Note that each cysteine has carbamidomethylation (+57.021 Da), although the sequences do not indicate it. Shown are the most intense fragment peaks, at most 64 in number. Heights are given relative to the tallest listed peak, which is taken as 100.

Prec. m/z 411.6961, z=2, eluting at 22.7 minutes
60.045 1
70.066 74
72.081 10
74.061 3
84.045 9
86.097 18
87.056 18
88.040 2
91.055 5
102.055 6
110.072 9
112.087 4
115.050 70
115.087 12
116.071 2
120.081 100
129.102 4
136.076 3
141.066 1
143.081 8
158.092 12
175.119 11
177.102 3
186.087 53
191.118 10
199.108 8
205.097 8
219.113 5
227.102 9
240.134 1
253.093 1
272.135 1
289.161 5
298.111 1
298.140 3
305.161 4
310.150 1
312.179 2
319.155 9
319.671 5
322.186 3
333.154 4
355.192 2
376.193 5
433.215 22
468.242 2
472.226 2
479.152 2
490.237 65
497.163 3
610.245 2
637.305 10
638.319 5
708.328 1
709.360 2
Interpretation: (+43.01)-AAFGGSGGR
Estimated confidence: 99%
Molecular formula: C33H51N13O12
Calculated monoisotopic mass: 821.3780 Da
Precursor error: -0.4 ppm
Matched intensity: 66%
Bonds covered: 7 of 8
Source protein: Keratin, type II cytoskeletal 2 epidermal (KRT2, P35908)
Position in protein: 516-524
Precursor neutral mass: 821.378 Da
Order taken from the database: none
Ion assignments:
60.045 1 imm. S
70.066 74 ?
72.081 10 ?
74.061 3 ?
84.045 9 ?
86.097 18 ?
87.056 18 a1
88.040 2 ?
91.055 5 ?
102.055 6 ?
110.072 9 ?
112.087 4 imm. R-NH3
115.050 70 b1
115.087 12 ?
116.071 2 ?
120.081 100 imm. F
129.102 4 ?
136.076 3 ?
141.066 1 ?
143.081 8 ?
158.092 12 a2
175.119 11 y1
177.102 3 internal FG-CO
186.087 53 b2
191.118 10 internal AF-CO
199.108 8 ?
205.097 8 internal FG
219.113 5 internal AF
227.102 9 ?
240.134 1 ?
253.093 1 ?
272.135 1 y3-NH3
289.161 5 y3
298.111 1 ?
298.140 3 ?
305.161 4 a3
310.150 1 y7-H2O++
312.179 2 ?
319.155 9 y7++
319.671 5 ?
322.186 3 ?
333.154 4 b3
355.192 2 ?
376.193 5 y4
433.215 22 y5
468.242 2 ?
472.226 2 y6-H2O
479.152 2 ?
490.237 65 y6
497.163 3 ?
610.245 2 ?
637.305 10 y7
638.319 5 ?
708.328 1 ?
709.360 2 ?

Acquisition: The origin of the sample is Homo sapiens. Digest: trypsin. The method of fragmentation was HCD.